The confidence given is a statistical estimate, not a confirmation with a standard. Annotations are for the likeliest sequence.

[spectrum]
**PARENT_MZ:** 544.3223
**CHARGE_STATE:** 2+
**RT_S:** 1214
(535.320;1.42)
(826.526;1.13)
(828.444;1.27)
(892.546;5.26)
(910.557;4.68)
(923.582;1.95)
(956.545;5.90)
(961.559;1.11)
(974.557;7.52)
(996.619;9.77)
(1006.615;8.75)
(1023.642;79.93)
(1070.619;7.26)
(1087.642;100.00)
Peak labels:
b7: 828.444
b8: 956.545
y7-17: 826.526
y8-17: 923.582
b8-64: 892.546
parent-18^2+: 535.320
parent: 1087.642
Peptide matches:
* M(ox)PSARLRKL (confidence 85%)
Modifications: oxidation on M1; Molecular formula: C46H86N16O12S; Calculated mass: 1086.6332 Da; Error: -2.9 ppm; Explained intensity: 50%; Backbone bonds with an ion: 2 of 8; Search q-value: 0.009; Protein match: F-actin-capping protein subunit beta (CAPZB, P47756); Species: Homo sapiens; Precursor neutral mass: 1086.630 Da; Order not shown by the fragments: M1-R7

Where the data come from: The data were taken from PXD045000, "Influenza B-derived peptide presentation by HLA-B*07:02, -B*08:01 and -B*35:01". In terms of species, the sample is from Homo sapiens. Recorded for this sample: strain: C1R.B*07:02; material: B-lymphoblastoid cells; genotype: transfected with HLA-B*07:02; treatment: uninfected; extract: HLA class I peptides immunopurified with W6/32 antibody; fraction: pool 4. Enzyme: none (no digestion step). The spectra were recorded on Q Exactive.